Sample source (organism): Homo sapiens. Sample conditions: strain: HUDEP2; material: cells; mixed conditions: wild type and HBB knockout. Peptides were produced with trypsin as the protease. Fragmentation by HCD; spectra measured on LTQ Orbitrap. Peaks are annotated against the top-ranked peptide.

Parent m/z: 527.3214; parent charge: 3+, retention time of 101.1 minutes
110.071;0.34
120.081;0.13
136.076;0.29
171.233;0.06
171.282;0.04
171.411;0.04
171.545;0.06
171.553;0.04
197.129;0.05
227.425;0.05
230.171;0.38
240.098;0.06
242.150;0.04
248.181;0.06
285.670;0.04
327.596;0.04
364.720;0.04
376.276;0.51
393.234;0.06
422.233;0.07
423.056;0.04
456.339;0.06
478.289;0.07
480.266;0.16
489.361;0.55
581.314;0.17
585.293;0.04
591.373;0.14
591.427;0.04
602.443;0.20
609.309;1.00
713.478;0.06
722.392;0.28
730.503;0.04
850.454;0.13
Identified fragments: y1 = 376.276; y2 = 489.361; y3 = 602.443; y4 = 730.503; b1 = 393.234; b2 = 480.266; b3 = 609.309; b4 = 722.392; b5 = 850.454; y4-NH3 = 713.478; a3 = 581.314; internal-IQ = 242.150; Imm-Y = 136.076; tag ion = 230.171
Match: [TMT6plex]-YSEIQQLLK[TMT6plex]
Match probability: 0.99
PTMs: a TMT 6/10/11-plex tag on the N-terminus and a TMT 6/10/11-plex tag on K9 | Elemental formula: C67[13C]8H124N14[15N]2O20 | Calculated mass: 1578.9387 Da | Intensity explained: 72% | Protein match: Zinc finger FYVE domain-containing protein 26 (ZFYVE26, Q68DK2) | Organism: Homo sapiens | Residues the ladder does not order: none